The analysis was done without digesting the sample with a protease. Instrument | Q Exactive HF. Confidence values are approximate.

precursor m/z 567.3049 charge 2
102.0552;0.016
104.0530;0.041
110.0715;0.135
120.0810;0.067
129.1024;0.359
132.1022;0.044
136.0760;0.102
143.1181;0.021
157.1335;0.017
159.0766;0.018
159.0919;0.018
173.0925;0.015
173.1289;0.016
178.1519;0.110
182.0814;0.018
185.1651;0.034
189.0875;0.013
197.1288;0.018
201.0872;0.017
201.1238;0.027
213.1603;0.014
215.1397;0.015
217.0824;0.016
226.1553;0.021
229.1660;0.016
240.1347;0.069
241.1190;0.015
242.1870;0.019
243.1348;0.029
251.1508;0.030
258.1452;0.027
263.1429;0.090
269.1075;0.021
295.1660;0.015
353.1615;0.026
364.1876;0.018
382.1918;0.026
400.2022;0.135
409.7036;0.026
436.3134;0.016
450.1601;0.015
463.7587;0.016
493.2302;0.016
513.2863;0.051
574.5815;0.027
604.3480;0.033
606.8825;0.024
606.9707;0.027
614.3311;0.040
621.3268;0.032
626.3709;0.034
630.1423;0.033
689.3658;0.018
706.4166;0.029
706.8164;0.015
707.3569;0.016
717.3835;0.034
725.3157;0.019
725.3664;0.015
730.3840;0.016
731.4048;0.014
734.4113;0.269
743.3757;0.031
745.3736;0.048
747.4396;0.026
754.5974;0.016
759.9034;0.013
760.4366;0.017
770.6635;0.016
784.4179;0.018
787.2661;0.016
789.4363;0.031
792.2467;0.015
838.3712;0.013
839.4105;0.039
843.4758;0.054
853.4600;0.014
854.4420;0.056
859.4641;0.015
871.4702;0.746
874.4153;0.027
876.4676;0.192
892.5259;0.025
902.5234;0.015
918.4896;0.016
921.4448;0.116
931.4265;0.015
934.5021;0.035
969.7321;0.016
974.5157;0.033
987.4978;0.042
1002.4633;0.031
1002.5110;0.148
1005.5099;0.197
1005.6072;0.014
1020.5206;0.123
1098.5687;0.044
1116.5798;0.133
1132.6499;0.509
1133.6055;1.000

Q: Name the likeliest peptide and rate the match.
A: KESYILHMI
Probability correct: 0.99

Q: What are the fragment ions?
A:
  102.0552 immonium E
  104.0530 immonium M
  110.0715 immonium H
  132.1022 y1
  136.0760 immonium Y
  240.1347 b2-H2O
  241.1190 b2-NH3
  258.1452 b2
  263.1429 y2
  364.1876 internal-SYI
  382.1918 y3-H2O
  400.2022 y3
  493.2302 internal-ESYI
  513.2863 y4
  621.3268 b5
  626.3709 y5
  706.4166 a6
  717.3835 b6-NH3
  734.4113 b6
  789.4363 y6
  843.4758 a7
  853.4600 b7-H2O
  854.4420 b7-NH3
  871.4702 b7
  876.4676 y7
  974.5157 a8
  987.4978 y8-H2O
  1002.5110 b8
  1005.5099 y8
  1133.6055 precursor